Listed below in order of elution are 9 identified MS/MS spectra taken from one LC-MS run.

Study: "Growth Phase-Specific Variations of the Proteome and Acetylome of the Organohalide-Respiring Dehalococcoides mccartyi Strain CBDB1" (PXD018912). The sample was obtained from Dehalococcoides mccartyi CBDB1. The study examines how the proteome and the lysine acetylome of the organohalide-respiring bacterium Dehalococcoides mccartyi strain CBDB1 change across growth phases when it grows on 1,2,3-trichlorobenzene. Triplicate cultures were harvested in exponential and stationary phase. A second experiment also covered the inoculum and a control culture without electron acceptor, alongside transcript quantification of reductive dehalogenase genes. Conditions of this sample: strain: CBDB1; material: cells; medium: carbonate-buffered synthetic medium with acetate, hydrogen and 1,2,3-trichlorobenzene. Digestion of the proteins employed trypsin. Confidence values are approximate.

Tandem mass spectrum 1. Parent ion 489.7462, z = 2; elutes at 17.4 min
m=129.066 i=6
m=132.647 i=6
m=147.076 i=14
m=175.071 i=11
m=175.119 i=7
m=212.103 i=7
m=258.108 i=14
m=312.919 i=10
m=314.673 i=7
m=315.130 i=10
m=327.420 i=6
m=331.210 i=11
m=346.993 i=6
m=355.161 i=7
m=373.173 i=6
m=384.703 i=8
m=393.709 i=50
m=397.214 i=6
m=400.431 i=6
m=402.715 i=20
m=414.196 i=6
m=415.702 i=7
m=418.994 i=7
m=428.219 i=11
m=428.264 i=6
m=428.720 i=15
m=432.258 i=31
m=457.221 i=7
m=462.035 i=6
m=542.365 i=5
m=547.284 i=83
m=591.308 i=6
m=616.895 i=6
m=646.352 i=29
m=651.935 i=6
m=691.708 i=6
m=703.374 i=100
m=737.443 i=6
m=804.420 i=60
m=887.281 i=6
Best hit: SSTGVDTGVR (confidence 99%)
Formula: C38H67N13O17; Stretches of unproven order: G8-V9
Assigned peaks: 703.374: y7, 547.284: y5, 804.420: y8, 393.709: y8-H2O^2, 432.258: y4, 646.352: y6, 402.715: y8^2, 258.108: b3-H2O, 147.076: a2, 175.071: b2, 331.210: y3, 315.130: b4-H2O, 175.119: y1, 314.673: y6-H2O^2, 414.196: b5-H2O, 373.173: internal-TGVD

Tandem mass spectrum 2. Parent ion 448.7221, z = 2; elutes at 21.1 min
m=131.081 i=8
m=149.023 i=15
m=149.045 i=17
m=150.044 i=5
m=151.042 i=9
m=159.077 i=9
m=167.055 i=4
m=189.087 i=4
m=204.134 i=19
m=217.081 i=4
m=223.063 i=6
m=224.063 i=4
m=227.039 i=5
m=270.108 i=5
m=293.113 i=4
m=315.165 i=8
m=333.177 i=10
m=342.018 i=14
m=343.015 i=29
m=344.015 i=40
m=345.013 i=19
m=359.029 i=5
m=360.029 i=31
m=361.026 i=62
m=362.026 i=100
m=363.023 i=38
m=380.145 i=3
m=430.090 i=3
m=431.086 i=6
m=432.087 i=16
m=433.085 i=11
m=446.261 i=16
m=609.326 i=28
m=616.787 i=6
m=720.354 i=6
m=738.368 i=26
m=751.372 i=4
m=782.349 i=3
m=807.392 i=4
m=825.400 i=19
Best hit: ASEYLEGK (confidence 99%)
Formula: C39H61N9O15; Stretches of unproven order: G7-K8
Assigned peaks: 609.326: y5, 738.368: y6, 825.400: y7, 204.134: y2, 446.261: y4, 333.177: y3, 159.077: b2, 131.081: a2, 315.165: y3-H2O, 720.354: y6-H2O, 270.108: b3-H2O, 807.392: y7-H2O, 380.145: internal-SEY

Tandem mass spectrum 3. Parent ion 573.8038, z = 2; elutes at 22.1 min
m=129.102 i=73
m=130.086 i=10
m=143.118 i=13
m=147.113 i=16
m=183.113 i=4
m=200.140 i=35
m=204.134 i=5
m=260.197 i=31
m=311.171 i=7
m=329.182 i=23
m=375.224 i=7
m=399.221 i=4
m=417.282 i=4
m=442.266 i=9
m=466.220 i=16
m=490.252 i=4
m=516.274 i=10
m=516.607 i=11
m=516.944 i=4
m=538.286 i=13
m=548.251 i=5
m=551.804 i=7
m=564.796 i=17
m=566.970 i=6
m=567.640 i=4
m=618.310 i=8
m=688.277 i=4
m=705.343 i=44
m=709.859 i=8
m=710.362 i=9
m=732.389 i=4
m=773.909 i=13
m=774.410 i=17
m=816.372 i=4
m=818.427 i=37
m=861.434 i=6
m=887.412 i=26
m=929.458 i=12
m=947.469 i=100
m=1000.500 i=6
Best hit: AKEISQDDLK (confidence 99%)
Formula: C48H83N13O19; Stretches of unproven order: none
Assigned peaks: 947.469: y8, 129.102: y1-H2O, 705.343: y6, 818.427: y7, 200.140: b2, 260.197: y2, 887.412: b8, 329.182: b3, 564.796: prec-H2O^2, 147.113: y1, 538.286: y9^2, 929.458: y8-H2O, 130.086: y1-NH3, 442.266: b4, 618.310: y5, 311.171: b3-H2O, 375.224: y3, 1000.500: b9, 183.113: b2-NH3, 490.252: y4

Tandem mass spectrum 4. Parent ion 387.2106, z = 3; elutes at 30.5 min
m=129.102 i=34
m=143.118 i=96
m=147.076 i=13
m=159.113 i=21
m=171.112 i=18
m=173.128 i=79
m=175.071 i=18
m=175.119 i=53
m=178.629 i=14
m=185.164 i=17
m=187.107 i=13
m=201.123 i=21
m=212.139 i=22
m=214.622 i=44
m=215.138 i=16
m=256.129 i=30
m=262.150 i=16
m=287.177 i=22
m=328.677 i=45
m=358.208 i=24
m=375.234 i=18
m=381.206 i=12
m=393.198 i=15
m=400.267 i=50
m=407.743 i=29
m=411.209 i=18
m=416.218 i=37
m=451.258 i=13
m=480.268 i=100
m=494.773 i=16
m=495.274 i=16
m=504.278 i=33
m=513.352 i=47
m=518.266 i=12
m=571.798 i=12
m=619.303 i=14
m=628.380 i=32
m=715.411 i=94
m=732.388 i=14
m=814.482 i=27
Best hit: RRDIDELSR (confidence 99%)
Formula: C46H82N18O17; Stretches of unproven order: R1-D3
Assigned peaks: 175.119: y1, 328.677: b5^2, 214.622: b3^2, 504.278: y4, 358.208: y3-NH3, 411.209: b3-NH3, 375.234: y3, 262.150: y2, 393.198: b6^2, 732.388: y6, 619.303: y5, 381.206: prec-H2O^3

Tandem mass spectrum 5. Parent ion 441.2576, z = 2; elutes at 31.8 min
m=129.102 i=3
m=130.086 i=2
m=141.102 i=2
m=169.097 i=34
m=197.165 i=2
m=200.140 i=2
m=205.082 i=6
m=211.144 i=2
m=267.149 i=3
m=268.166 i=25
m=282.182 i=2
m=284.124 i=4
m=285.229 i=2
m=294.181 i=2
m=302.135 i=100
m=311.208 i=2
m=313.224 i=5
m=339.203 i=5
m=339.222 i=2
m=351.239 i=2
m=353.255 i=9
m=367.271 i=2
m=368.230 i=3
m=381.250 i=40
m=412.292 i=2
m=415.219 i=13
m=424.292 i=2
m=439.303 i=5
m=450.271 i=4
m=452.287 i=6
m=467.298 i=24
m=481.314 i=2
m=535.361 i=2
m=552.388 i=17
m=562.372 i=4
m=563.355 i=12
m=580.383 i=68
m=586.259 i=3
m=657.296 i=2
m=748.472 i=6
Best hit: KAPAVIPAD (confidence 99%)
Formula: C40H68N10O12; Stretches of unproven order: K1-A2, P3-A4
Assigned peaks: 302.135: y3, 580.383: b6, 381.250: internal-PAVI, 169.097: internal-AP, 268.166: internal-PAV, 467.298: b5, 552.388: a6, 415.219: y4, 563.355: b6-NH3, 748.472: b8, 205.082: y2, 339.203: internal-APAV, 439.303: a5, 450.271: b5-NH3, 284.124: y3-H2O, 562.372: b6-H2O, 368.230: b4, 339.222: b7^2, 282.182: b6-NH3^2, 141.102: internal-AP-CO, 211.144: internal-IP, 200.140: b2

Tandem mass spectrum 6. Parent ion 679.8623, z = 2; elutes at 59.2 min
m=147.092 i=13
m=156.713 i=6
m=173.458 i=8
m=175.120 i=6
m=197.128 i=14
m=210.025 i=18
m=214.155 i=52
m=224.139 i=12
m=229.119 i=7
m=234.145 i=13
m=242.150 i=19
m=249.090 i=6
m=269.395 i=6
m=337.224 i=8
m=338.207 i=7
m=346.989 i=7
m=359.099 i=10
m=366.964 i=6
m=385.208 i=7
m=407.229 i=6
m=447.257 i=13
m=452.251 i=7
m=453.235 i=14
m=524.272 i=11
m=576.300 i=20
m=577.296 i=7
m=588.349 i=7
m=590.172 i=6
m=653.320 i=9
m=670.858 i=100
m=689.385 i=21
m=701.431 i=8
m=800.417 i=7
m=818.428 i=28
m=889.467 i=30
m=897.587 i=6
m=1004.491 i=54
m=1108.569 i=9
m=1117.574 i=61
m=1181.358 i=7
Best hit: QILDAEIENVSK (confidence 99%)
Formula: C58H99N15O22; Stretches of unproven order: Q1-I2, N9-V10, S11-K12
Assigned peaks: 670.858: prec-H2O^2, 1117.574: y10, 1004.491: y9, 214.155: a2, 889.467: y8, 818.428: y7, 689.385: y6, 576.300: y5, 242.150: b2, 453.235: b4-NH3, 447.257: y4, 234.145: y2, 224.139: b2-H2O, 524.272: b5-NH3, 653.320: b6-NH3, 337.224: b3-H2O, 338.207: b3-NH3, 229.119: internal-LD, 452.251: b4-H2O, 800.417: y7-H2O

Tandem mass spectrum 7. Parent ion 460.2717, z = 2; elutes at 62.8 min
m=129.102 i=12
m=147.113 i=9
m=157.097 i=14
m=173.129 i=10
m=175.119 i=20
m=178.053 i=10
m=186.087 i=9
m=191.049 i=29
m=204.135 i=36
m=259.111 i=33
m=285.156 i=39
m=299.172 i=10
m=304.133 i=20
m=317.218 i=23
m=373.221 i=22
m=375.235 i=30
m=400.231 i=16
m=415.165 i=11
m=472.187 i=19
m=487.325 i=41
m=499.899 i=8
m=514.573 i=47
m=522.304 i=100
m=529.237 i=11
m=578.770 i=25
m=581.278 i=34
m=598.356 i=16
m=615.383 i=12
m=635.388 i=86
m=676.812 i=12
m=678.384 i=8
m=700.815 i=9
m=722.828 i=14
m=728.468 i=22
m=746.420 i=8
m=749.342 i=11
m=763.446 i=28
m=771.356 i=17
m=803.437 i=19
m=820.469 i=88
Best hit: VGQLFSLR (confidence 99%)
Formula: C42H70N12O11; Stretches of unproven order: S6-L7
Assigned peaks: 522.304: y4, 820.469: y7, 635.388: y5, 285.156: b3, 375.235: y3, 763.446: y6, 373.221: y6-H2O^2, 175.119: y1, 803.437: y7-NH3, 157.097: b2, 129.102: a2, 299.172: internal-GQL, 186.087: internal-GQ, 746.420: y6-NH3

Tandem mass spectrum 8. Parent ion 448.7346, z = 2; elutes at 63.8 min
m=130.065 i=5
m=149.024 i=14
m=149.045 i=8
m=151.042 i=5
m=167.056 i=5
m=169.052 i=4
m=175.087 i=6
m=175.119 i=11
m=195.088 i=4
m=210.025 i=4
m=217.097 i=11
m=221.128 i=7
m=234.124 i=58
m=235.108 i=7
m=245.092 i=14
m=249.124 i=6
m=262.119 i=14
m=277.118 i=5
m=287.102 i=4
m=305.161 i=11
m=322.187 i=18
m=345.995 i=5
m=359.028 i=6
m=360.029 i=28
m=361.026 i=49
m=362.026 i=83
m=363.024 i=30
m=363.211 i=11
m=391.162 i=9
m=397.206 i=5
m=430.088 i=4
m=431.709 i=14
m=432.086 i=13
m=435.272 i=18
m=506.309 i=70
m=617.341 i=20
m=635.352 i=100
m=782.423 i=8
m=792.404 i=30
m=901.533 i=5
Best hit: NFEAIFR (confidence 99%)
Formula: C42H61N11O11; Stretches of unproven order: none
Assigned peaks: 635.352: y5, 506.309: y4, 234.124: a2, 617.341: y5-H2O, 435.272: y3, 322.187: y2, 262.119: b2, 245.092: b2-NH3, 175.119: y1, 305.161: y2-NH3, 391.162: b3, 782.423: y6, 249.124: internal-FE-CO, 277.118: internal-FE

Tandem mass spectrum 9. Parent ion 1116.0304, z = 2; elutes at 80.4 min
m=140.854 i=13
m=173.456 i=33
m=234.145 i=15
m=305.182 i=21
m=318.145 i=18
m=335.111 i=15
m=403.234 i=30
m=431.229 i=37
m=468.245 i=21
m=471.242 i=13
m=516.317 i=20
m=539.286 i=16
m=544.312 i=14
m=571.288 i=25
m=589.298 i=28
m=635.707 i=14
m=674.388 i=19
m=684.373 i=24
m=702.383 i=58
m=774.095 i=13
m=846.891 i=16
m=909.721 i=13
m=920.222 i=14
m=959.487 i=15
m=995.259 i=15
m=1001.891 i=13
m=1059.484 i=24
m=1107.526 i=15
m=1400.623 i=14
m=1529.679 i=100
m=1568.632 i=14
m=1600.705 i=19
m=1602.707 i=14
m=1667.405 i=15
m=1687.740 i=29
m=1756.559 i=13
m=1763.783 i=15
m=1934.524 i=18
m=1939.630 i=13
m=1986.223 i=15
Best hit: LPGYLSAPNEDDTTFAAYASK (confidence 99%)
Formula: C100H147N23O35; Stretches of unproven order: P2-Y4, P8-D12, T13-A16, S20-K21
Assigned peaks: 1529.679: y14, 702.383: b7, 431.229: b4, 403.234: a4, 1687.740: y16, 589.298: internal-PGYLSA, 1059.484: y20^2, 684.373: b7-H2O, 305.182: y3, 468.245: y4, 516.317: a5, 1600.705: y15, 674.388: a7, 318.145: internal-PGY, 539.286: y5, 1107.526: prec-NH3^2, 234.145: y2, 959.487: y9, 544.312: b5